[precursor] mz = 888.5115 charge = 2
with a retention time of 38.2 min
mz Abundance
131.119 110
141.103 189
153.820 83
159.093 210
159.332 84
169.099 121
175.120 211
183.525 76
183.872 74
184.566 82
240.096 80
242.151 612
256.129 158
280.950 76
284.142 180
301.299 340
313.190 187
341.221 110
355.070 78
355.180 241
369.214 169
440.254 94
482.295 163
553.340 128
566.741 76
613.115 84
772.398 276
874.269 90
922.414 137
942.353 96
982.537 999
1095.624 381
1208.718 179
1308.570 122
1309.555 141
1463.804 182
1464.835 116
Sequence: IQAPSAILPLPGQSVER [highly likely, 90%]
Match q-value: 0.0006; From protein: Inter-alpha-trypsin inhibitor heavy chain H4 (ITIH4, Q14624); Residues: 729-745; Taxon: Homo sapiens; Termini: one end was not made by the enzyme
Ion assignments: int. AP-CO (141.103), int. AP (169.099), y1 (175.120), b2 (242.151), int. APS (256.129), b3 (313.190), int. PSAI (369.214), y7 (772.398), y9 (982.537), y10 (1095.624), y11 (1208.718)

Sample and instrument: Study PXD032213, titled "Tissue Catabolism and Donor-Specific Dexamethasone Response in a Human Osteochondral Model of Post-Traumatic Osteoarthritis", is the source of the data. The analysed material came from Homo sapiens. The sample: material: explant culture medium; clinical group: normal (Collins grade 0-1); treatment: mechanical injury + TNF-alpha/IL-6/sIL-6R; dose: 60% strain impact; 25 ng/mL TNF-alpha + 50 ng/mL IL-6 + 250 ng/mL sIL-6R; time: pooled medium days 3-21; medium: low-glucose phenol red-free DMEM. Protein cleavage by trypsin. Spectra were acquired by HCD fragmentation; the instrument was Q Exactive HF-X.